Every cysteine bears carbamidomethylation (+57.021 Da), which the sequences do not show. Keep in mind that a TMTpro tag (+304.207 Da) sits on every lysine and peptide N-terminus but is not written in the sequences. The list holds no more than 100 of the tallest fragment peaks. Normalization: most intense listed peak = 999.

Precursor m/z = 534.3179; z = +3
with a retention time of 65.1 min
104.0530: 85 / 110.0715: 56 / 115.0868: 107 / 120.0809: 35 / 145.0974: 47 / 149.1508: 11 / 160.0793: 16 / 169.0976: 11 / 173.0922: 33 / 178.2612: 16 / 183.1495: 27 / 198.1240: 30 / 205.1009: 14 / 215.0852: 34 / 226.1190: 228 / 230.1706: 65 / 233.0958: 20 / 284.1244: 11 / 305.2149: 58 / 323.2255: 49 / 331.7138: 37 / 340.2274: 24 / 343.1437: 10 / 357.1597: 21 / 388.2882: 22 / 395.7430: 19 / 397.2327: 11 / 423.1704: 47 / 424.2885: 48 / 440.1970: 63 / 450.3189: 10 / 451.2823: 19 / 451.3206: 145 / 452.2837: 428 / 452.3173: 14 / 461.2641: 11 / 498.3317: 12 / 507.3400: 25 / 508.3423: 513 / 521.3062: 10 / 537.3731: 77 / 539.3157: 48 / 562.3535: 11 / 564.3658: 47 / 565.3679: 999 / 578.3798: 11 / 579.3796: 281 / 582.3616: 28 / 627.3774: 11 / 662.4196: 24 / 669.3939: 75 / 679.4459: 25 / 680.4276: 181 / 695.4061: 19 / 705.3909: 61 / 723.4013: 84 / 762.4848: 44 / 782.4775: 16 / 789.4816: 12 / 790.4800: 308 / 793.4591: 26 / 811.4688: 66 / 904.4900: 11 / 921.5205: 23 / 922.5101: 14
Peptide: FIPQMTAGK [0.99]
Modified residues: only the fixed ones
Formula: C61[13C]14H123N13[15N]4O18S
Calculated monoisotopic mass: 1599.9304 Da
Precursor mass error: +0.9 ppm
Bond coverage: 8 of 8
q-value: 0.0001
Protein match: Long-chain specific acyl-CoA dehydrogenase, mitochondrial (Acadl, P51174)
Location: 157-165
Order taken from the database: none
Identified fragments:
451.3206 y1
508.3423 y2
579.3796 y3
680.4276 y4
811.4688 y5
452.2837 b1
565.3679 b2
662.4196 b3
790.4800 b4
921.5205 b5
562.3535 y3-NH3
331.7138 y4-H2O 2+
793.4591 y5-H2O
397.2327 y5-H2O 2+
461.2641 y6-H2O 2+
904.4900 b5-NH3
424.2885 a1
537.3731 a2
762.4848 a4
145.0974 TA-CO internal
173.0922 TA internal
198.1240 PQ-CO internal
205.1009 MT-CO internal
215.0852 MT-H2O internal
226.1190 PQ internal
233.0958 MT internal
357.1597 PQM internal
104.0530 M immonium
120.0809 F immonium
305.2149 cleaved tag

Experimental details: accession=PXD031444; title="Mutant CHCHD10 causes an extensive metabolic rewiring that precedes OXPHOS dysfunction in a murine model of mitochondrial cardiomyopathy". Species: Mus musculus. The enzyme used for digestion was trypsin. Instrument used: Orbitrap Fusion Lumos. Fragmentation used: HCD.